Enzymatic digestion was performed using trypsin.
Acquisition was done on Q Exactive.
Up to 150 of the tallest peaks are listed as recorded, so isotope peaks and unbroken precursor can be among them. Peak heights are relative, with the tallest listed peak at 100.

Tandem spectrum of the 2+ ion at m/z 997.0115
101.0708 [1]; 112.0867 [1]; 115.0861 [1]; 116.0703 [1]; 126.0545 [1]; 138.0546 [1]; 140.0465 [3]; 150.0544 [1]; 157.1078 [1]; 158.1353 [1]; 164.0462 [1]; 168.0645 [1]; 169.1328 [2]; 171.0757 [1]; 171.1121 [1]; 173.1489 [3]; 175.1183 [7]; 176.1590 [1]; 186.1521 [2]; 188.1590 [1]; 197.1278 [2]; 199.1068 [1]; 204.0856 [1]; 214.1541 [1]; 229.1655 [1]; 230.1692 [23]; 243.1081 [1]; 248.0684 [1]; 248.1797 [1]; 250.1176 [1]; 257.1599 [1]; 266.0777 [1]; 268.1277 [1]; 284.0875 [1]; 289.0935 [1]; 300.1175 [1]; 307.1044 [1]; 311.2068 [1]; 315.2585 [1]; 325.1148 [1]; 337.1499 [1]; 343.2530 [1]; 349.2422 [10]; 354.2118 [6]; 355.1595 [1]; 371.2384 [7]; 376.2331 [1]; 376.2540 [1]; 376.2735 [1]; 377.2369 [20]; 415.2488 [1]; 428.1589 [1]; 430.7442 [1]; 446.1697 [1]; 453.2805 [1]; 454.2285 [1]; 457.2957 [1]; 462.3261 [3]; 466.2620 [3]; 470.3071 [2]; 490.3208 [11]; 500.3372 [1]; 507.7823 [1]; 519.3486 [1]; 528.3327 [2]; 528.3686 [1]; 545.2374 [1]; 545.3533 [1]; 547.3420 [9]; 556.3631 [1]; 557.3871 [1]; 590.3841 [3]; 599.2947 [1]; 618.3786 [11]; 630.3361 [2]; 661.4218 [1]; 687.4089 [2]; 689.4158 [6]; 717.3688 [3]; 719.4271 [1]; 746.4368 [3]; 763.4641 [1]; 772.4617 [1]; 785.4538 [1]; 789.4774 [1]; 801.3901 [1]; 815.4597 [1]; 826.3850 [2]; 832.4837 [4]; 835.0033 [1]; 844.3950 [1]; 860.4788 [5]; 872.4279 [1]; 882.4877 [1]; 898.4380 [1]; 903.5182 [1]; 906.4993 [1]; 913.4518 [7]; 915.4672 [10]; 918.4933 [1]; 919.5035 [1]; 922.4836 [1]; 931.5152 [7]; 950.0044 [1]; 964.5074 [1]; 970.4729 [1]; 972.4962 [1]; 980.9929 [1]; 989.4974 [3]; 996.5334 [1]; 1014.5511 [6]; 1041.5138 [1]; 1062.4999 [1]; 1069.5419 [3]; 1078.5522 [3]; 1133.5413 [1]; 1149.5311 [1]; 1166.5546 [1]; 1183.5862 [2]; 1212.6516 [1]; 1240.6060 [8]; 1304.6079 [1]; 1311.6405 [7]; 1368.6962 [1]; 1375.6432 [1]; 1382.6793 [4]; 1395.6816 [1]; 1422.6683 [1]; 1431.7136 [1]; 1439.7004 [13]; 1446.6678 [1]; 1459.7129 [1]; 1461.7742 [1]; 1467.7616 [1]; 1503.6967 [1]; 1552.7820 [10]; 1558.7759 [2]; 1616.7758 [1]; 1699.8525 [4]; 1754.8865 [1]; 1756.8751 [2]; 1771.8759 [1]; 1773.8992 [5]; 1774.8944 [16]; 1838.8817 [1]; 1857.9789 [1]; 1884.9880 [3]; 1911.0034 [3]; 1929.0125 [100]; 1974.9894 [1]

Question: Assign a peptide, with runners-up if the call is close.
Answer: (tmt)-FLGAAGNAM(ox)PTSC(cam)VPVR
Confidence: very strong, 99%

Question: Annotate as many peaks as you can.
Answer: 175.12 is y1, 371.24 is y3, 470.31 is y4, 630.34 is y5, 717.37 is y6, 915.47 is y8, 1062.50 is y9, 1133.54 is y10, 1304.61 is y12, 1375.64 is y13, 1446.67 is y14, 1503.70 is y15, 1616.78 is y16, 377.24 is b1, 490.32 is b2, 547.34 is b3, 618.38 is b4, 689.42 is b5, 746.44 is b6, 860.48 is b7, 931.52 is b8, 1078.55 is b9, 157.11 is y1-H2O, 257.16 is y2-NH3, 354.21 is y3-NH3, 453.28 is y4-NH3, 801.39 is y7-NH3, 898.44 is y8-NH3, 1069.54 is y10-CH4SO, 1183.59 is y11-CH4SO, 1240.61 is y12-CH4SO, 1311.64 is y13-CH4SO, 1382.68 is y14-CH4SO, 1439.70 is y15-CH4SO, 1552.78 is y16-CH4SO, 1014.55 is b9-CH4SO, 1212.65 is b11-CH4SO, 1459.71 is b13-CH4SO, 1558.78 is b14-CH4SO, 349.24 is a1, 462.33 is a2, 519.35 is a3, 590.38 is a4, 661.42 is a5, 832.48 is a7, 903.52 is a8, 243.11 is AGN internal, 446.17 is PTSC(cam) internal, 545.24 is PTSC(cam)V internal, 112.09 is immonium R-NH3, 230.17 is cleaved tag

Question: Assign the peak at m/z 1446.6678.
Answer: Ion y14 is the peak at m/z 1446.6678: the last 14 residues (AAGNAMPTSCVPVR), charge 1+.

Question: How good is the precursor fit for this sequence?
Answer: The mass error is -2.0 ppm, as the calculated m/z is 997.0135.

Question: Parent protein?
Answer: UMOD/GP2/OIT3-like D8C domain-containing protein (NEMVEDRAFT_v1g239785, A7RPI3), residues 494 to 510 (not unique: other genes encoding it, 3).